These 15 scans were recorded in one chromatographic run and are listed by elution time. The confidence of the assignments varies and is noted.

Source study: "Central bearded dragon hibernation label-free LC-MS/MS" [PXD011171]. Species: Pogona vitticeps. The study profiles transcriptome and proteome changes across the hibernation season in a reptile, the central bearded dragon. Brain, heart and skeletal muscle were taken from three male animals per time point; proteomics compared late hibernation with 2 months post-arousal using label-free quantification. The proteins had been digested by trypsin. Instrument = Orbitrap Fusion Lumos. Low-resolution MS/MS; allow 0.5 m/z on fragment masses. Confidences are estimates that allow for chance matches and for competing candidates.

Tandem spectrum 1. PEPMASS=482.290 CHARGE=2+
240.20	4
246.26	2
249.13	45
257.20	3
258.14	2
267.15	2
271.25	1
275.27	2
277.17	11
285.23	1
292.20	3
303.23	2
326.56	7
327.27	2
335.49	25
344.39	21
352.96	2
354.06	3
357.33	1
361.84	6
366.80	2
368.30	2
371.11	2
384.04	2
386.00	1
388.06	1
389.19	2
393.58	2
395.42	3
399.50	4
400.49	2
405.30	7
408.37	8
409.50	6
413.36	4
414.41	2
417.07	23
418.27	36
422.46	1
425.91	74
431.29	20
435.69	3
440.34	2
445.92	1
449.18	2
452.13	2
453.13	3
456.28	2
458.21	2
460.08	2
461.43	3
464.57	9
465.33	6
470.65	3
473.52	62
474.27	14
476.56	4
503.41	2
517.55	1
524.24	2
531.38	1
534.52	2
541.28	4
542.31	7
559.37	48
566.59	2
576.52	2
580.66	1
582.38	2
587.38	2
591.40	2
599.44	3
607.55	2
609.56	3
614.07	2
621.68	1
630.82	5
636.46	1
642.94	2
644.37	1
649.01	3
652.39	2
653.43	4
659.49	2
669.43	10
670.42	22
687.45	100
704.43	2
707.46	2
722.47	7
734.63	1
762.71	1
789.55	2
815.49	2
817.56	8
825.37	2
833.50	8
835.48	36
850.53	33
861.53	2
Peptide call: LYQKRQK
Reliability: near certain, 99%
Formula: C43H74N14O11; Share of listed intensity explained: 60%; Bonds covered: 6 of 6; Organism: Pogona vitticeps
Interpreted peaks: 275.27 y2, 431.29 y3, 559.37 y4, 687.45 y5, 344.39 y5^2, 850.53 y6, 425.91 y6^2, 277.17 b2, 405.30 b3, 817.56 b6, 257.20 y2-18, 669.43 y5-18, 670.42 y5-17, 833.50 y6-17, 249.13 a2, 473.52 parent-18^2, 474.27 parent-17^2

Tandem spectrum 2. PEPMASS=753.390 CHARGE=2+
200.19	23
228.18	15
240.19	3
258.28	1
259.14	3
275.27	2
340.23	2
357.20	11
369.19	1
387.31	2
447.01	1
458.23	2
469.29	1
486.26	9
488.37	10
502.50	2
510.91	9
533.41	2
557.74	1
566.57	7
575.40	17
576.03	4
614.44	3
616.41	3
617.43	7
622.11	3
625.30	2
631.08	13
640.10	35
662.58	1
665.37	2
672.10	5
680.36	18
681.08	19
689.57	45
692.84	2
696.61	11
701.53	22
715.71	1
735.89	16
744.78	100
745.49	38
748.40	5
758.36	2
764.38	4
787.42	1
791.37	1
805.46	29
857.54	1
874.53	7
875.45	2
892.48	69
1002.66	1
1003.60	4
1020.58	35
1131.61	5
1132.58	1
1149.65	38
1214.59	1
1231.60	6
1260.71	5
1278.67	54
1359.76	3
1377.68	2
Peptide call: no reliable match

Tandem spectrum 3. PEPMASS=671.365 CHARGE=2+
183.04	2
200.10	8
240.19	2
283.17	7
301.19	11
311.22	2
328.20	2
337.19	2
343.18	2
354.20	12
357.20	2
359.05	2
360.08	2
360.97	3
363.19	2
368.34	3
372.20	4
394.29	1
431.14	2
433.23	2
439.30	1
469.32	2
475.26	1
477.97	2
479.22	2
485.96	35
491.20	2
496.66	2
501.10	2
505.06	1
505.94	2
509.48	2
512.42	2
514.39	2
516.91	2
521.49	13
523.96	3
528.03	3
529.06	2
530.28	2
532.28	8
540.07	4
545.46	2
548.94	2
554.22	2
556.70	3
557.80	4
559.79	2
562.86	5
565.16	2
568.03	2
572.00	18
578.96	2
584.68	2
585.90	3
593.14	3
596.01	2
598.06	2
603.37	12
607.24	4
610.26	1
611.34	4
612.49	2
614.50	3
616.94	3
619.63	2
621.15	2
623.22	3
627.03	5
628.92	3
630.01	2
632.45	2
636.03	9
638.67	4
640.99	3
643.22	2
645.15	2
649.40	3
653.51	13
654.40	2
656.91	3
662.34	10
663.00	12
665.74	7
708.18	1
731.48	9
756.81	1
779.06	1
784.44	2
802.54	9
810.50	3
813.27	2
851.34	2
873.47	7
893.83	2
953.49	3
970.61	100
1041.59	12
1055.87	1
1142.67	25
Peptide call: unidentified

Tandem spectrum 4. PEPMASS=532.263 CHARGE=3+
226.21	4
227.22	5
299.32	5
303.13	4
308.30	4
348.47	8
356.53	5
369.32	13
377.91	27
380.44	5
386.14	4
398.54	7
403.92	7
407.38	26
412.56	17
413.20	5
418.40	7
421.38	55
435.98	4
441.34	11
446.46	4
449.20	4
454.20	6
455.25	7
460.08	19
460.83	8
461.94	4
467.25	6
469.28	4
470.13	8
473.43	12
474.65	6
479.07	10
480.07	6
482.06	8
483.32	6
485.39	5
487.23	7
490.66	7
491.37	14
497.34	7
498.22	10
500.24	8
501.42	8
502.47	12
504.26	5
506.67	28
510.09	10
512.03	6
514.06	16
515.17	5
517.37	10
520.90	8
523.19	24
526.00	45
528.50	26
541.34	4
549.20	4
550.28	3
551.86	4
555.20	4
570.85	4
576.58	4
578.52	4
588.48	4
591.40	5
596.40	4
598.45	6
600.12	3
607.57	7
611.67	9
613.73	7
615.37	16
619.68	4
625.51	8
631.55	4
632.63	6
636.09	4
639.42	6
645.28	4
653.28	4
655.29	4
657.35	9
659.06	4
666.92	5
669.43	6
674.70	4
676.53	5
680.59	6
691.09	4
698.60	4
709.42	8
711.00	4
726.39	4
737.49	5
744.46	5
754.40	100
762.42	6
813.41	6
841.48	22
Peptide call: SERKNPEPQC(cam)PPR
Reliability: near certain, 99%
Formula: C65H107N23O22S; Share of listed intensity explained: 31%; Bonds covered: 5 of 12; Organism: Pogona vitticeps
Interpreted peaks: 369.32 y3, 657.35 y5, 377.91 y6^2, 611.67 y10^2, 615.37 b5, 841.48 b7, 421.38 b7^2, 754.40 y6 or y12^2, 526.00 parent-18^3

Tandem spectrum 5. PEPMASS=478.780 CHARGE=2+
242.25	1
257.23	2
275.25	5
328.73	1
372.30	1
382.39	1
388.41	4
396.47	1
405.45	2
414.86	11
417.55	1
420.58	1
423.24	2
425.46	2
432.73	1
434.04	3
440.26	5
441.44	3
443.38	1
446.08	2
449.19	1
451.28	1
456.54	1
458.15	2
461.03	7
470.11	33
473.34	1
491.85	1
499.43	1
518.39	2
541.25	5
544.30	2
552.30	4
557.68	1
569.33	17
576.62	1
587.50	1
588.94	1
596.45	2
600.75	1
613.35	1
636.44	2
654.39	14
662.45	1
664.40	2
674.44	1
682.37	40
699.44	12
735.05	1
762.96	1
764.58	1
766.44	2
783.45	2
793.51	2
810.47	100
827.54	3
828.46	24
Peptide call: QQLQALQK
Reliability: long shot, 35%
Interpreted peaks: 275.25 y2, 388.41 y3, 828.46 y7, 414.86 y7^2, 569.33 b5, 682.37 b6, 810.47 b7, 552.30 b5-17, 793.51 b7-17, 541.25 a5, 654.39 a6, 470.11 parent-18^2

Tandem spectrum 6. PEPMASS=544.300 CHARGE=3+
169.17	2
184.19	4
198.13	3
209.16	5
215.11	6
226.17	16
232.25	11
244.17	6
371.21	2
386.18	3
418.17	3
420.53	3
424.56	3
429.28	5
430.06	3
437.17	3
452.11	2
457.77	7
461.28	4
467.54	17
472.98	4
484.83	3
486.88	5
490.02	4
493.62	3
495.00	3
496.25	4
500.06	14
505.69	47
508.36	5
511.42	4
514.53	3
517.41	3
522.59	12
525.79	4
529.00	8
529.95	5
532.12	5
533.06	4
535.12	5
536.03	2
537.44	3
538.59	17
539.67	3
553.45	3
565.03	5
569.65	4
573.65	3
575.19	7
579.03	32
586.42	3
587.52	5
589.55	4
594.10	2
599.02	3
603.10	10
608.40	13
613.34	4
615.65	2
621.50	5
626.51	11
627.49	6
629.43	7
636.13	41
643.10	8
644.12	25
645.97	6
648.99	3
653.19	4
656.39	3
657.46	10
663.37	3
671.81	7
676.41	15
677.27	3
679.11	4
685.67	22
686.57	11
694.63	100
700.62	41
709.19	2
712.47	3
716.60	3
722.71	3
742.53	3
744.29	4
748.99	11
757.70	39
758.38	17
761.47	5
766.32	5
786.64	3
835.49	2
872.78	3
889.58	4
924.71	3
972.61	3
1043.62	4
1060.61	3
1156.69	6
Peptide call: DKPLC(cam)KKHAHAINV
Reliability: near certain, 99%
Formula: C71H119N23O19S; Share of listed intensity explained: 43%; Bonds covered: 9 of 13; Organism: Pogona vitticeps
Interpreted peaks: 232.25 y2, 553.45 y5, 761.47 y7, 889.58 y8, 694.63 y12^2, 758.38 y13^2, 244.17 b2, 742.53 b6, 608.40 b10^2, 644.12 b11^2, 700.62 b12^2, 467.54 b12^3, 757.70 b13^2, 505.69 b13^3, 226.17 b2-18, 538.59 parent-18^3

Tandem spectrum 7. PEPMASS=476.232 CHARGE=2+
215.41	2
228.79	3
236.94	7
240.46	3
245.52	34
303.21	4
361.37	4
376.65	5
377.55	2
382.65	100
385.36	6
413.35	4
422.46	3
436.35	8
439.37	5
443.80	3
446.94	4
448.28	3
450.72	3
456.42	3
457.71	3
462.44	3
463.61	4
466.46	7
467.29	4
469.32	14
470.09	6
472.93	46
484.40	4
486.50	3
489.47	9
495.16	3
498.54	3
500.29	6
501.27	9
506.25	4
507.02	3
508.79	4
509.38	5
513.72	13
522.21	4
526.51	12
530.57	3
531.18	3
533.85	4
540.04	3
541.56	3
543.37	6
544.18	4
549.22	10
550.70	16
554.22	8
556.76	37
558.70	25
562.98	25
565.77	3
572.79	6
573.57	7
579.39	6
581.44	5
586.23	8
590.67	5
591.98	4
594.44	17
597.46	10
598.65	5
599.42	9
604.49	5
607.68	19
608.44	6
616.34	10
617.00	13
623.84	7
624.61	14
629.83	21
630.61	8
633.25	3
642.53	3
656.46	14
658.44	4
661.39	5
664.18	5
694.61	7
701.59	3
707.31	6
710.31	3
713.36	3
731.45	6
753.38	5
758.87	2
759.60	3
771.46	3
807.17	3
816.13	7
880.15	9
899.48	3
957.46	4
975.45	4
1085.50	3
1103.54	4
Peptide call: unidentified

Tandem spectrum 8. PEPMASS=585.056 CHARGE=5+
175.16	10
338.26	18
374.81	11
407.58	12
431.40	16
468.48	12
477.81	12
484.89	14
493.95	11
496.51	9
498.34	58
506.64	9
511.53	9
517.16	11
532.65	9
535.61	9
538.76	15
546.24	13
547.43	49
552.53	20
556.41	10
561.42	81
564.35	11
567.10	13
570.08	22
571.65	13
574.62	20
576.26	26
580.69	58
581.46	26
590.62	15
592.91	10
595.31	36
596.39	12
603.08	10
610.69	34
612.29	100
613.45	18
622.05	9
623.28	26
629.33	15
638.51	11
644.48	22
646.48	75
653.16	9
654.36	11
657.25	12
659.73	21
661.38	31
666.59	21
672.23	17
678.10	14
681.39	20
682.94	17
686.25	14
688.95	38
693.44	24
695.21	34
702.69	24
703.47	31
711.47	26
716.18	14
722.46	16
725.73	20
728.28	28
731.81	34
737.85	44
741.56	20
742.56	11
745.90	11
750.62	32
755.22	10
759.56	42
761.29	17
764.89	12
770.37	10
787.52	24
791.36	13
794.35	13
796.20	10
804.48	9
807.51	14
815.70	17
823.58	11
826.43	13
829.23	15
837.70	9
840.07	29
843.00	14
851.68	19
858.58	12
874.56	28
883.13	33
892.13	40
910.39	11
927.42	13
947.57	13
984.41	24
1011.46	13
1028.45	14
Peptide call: C(cam)YRC(cam)GETGHVAINC(cam)SKTSEVNC(cam)YR
Reliability: near certain, 99%
Formula: C117H185N39O41S4; Share of listed intensity explained: 30%; Bonds covered: 13 of 23; Organism: Pogona vitticeps
Interpreted peaks: 175.16 y1, 338.26 y2, 498.34 y3, 612.29 y4, 711.47 y5, 1028.45 y8, 759.56 y12^2, 851.68 y14^2, 826.43 b6, 984.41 b8, 561.42 b9^2, 610.69 b10^2, 646.48 b11^2, 840.07 b14^2, 947.57 b16^2, 737.85 b19^3, 927.42 y7 or b7, 613.45 y4 13C

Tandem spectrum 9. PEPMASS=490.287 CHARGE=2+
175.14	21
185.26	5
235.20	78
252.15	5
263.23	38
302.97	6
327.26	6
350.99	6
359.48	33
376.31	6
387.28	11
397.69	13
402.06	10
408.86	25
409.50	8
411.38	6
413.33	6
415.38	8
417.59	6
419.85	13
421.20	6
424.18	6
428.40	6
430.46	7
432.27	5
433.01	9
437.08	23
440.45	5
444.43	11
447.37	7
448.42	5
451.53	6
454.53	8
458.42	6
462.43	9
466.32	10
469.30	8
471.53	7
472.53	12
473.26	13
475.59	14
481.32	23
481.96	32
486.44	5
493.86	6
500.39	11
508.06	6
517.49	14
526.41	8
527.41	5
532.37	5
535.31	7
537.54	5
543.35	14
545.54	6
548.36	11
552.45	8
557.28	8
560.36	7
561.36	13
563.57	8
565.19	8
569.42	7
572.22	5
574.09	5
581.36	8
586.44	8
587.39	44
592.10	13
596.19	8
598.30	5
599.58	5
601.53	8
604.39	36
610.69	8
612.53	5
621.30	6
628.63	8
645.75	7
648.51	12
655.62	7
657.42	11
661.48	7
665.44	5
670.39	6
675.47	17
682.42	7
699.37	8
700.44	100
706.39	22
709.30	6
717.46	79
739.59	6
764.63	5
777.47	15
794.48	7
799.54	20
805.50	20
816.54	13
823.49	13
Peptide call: YVLSSRVR
Reliability: near certain, 99%
Formula: C43H74N14O12; Share of listed intensity explained: 47%; Bonds covered: 7 of 7
Interpreted peaks: 175.14 y1, 430.46 y3, 517.49 y4, 604.39 y5, 717.46 y6, 359.48 y6^2, 816.54 y7, 408.86 y7^2, 263.23 b2, 376.31 b3, 706.39 b6, 805.50 b7, 413.33 y3-17, 587.39 y5-17, 700.44 y6-17, 799.54 y7-17, 532.37 b5-18, 235.20 a2, 777.47 a7, 481.32 parent-18^2

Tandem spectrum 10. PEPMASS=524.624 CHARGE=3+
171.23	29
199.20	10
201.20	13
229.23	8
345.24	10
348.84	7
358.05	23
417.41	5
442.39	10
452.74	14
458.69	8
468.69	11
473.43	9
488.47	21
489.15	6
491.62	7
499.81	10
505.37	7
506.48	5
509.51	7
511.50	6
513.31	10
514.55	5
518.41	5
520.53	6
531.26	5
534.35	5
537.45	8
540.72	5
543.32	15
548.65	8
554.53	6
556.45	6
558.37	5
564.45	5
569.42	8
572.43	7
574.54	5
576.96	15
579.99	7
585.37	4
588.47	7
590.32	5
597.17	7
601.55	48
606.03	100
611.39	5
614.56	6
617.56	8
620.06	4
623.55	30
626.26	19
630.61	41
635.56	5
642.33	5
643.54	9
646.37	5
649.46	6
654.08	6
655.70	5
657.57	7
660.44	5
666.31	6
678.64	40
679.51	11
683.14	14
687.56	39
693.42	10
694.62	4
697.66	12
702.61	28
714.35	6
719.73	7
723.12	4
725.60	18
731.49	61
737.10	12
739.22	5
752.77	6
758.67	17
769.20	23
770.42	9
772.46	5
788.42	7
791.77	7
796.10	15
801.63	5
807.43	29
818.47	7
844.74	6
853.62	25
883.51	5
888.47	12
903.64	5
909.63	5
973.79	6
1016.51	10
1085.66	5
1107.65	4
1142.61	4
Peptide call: unknown

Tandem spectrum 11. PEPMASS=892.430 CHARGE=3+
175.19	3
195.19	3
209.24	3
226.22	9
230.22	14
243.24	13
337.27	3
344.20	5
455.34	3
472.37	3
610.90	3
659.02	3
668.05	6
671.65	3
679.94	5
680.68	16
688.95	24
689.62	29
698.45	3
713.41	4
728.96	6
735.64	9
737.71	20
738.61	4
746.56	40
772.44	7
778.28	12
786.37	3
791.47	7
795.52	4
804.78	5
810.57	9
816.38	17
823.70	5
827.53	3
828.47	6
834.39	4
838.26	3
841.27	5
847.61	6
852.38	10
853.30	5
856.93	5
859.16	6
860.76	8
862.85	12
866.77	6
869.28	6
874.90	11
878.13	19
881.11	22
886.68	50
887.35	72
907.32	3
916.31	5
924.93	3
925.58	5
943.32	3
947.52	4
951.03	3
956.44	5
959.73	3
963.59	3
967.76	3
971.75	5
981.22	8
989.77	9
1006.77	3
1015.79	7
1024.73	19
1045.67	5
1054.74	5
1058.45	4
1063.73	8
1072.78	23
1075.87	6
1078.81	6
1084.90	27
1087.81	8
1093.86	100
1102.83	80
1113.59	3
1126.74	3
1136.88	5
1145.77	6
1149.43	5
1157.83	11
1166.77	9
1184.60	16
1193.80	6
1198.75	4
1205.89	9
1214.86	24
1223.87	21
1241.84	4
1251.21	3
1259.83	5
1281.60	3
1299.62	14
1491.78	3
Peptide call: TQNKPEEELDDWSRRSSNLQSR
Reliability: near certain, 99%
Formula: C109H175N37O42; Share of listed intensity explained: 35%; Bonds covered: 11 of 21; Organism: Pogona vitticeps
Interpreted peaks: 175.19 y1, 791.47 y7, 947.52 y8, 688.95 y11^2, 1491.78 y12, 746.56 y12^2, 989.77 y16^2, 1102.83 y18^2, 735.64 y18^3, 1166.77 y19^2, 1223.87 y20^2, 816.38 y20^3, 230.22 b2, 344.20 b3, 472.37 b4, 698.45 b6, 827.53 b7, 956.44 b8, 1184.60 b10, 1299.62 b11, 1251.21 b21^2, 1157.83 y19-18^2, 1214.86 y20-18^2, 455.34 b4-17, 886.68 parent-18^3

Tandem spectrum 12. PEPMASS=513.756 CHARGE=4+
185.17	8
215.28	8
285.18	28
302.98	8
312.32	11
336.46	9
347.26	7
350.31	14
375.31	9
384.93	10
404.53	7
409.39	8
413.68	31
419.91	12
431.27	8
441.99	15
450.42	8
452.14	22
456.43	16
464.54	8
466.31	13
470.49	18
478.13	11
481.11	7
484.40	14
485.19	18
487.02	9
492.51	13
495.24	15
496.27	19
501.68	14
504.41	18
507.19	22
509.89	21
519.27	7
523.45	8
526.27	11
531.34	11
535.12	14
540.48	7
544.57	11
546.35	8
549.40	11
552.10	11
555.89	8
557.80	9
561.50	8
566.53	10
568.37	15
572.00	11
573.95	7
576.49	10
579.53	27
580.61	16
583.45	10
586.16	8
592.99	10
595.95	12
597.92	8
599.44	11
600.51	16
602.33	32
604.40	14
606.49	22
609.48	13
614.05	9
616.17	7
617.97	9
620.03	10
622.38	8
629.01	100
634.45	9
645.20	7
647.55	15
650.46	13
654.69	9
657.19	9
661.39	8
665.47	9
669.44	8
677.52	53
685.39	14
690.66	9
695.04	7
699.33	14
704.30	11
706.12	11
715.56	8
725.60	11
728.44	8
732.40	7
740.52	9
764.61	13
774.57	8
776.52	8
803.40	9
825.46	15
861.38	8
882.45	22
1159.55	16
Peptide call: VKQDMPPPGGYGPFDYKR
Reliability: near certain, 99%
Formula: C94H138N24O26S; Share of listed intensity explained: 28%; Bonds covered: 10 of 17; Organism: Pogona vitticeps
Interpreted peaks: 466.31 y3, 728.44 y5, 825.46 y6, 882.45 y7, 552.10 y9^2, 1159.55 y10, 629.01 y11^2, 677.52 y12^2, 602.33 b5, 699.33 b6, 350.31 b6^2, 504.41 b10^2, 285.18 y2-18, 413.68 y6^2 or y11-18^3

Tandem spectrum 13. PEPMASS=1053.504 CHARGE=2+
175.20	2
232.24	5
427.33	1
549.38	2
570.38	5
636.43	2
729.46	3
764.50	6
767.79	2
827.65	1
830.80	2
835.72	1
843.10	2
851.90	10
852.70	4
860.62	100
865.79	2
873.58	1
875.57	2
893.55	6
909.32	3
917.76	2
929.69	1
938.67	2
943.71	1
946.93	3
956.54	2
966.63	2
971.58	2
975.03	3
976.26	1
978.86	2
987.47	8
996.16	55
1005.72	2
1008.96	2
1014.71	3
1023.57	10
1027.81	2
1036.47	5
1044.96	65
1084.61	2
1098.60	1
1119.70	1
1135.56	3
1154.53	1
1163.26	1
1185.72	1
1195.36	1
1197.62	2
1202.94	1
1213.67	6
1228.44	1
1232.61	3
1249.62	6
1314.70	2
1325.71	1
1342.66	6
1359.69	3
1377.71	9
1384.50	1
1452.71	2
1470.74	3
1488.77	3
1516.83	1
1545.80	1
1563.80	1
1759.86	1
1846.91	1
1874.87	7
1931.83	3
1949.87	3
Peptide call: not identified

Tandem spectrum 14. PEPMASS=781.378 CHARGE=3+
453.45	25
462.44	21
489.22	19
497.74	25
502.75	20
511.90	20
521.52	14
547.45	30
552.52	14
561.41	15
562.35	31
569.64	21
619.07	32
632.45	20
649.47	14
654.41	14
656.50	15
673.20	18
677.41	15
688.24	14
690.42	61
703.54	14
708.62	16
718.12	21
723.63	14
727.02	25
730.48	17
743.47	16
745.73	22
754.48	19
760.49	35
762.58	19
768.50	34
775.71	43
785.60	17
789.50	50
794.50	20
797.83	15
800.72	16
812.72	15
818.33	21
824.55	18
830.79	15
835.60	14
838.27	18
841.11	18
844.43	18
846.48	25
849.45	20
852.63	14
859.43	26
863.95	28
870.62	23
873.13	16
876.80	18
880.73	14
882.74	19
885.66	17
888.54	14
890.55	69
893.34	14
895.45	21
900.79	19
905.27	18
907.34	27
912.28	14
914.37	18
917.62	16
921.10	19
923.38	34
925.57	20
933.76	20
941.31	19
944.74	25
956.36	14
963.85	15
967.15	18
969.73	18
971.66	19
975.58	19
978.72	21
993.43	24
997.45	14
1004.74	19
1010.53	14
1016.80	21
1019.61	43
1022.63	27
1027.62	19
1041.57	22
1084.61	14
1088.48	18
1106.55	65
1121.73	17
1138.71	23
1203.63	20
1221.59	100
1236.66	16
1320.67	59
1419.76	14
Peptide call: QSRMEKYVVDSETVQANMAR
Reliability: near certain, 99%
Formula: C96H160N30O34S2; Share of listed intensity explained: 38%; Bonds covered: 12 of 19; Organism: Pogona vitticeps
Interpreted peaks: 562.35 y5, 690.42 y6, 789.50 y7, 890.55 y8, 1019.61 y9, 1106.55 y10, 1221.59 y11, 1320.67 y12, 1419.76 y13, 632.45 b5, 760.49 b6, 923.38 b7, 462.44 b7^2, 1022.63 b8, 511.90 b8^2, 1121.73 b9, 561.41 b9^2, 1236.66 b10, 619.07 b10^2, 727.02 b12^2, 1084.61 b19^2, 743.47 b6-17, 768.50 b13-18^2, 775.71 parent-18^3

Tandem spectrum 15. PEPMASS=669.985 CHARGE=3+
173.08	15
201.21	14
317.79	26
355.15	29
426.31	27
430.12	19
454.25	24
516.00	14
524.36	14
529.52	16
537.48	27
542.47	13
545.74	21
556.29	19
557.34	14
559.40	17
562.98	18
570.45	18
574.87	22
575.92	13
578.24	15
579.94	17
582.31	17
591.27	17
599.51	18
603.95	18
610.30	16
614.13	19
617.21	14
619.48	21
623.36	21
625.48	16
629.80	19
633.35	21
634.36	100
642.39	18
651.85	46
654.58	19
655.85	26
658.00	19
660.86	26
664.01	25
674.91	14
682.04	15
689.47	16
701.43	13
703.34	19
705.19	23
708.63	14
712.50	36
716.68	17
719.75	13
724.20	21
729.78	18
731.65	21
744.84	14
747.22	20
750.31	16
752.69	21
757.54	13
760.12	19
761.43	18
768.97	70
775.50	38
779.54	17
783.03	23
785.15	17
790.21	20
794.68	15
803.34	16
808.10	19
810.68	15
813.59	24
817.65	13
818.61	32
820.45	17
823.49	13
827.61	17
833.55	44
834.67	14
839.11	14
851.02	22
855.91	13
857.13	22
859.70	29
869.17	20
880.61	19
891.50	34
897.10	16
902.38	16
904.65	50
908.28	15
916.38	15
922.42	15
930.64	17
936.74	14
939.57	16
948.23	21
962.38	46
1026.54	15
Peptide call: EAGDVLDAFKEGAAPTC(cam)TR
Reliability: near certain, 99%
Formula: C84H134N24O31S; Share of listed intensity explained: 21%; Bonds covered: 8 of 18; Organism: Pogona vitticeps
Interpreted peaks: 634.36 y5, 833.55 y8, 962.38 y9, 619.48 y11^2, 712.50 y13^2, 768.97 y14^2, 818.61 y15^2, 904.65 y17^2, 201.21 b2, 454.25 b5-18, 834.67 y8 13C